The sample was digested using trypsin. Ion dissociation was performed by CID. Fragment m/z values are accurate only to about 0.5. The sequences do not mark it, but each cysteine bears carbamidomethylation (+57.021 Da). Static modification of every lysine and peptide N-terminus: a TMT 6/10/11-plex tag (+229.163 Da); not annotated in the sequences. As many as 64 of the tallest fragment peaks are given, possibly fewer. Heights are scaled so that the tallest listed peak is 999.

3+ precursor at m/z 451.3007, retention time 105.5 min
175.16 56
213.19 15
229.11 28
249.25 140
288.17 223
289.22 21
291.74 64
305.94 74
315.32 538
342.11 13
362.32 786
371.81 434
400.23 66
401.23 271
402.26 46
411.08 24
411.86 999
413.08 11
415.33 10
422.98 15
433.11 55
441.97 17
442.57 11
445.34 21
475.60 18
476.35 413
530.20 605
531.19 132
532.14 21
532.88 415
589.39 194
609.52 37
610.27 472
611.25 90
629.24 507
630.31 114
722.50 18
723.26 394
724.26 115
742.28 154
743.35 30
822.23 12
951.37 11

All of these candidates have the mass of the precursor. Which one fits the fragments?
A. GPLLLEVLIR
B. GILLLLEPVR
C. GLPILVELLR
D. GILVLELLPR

C fits best. Count the b and y ions that match: 11 for A, 4 for B, 15 for C and 5 for D.

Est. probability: 99%
Labelled peaks: b6++ at 411.86, b5++ at 362.32, y4 at 530.20, y5++ at 315.32, y5 at 629.24, b4 at 610.27, y6++ at 371.81, b8++ at 532.88, b7++ at 476.35, b5 at 723.26, y3 at 401.23, y2 at 288.17, b9++ at 589.39, y6 at 742.28, b3++ at 249.25, y4 isotope at 531.19, b5 isotope at 724.26, y5 isotope at 630.31, b4 isotope at 611.25, b2 at 400.23, y1 at 175.16, y3 isotope at 402.26, y6 isotope at 743.35, precursor-H2O+++ at 445.34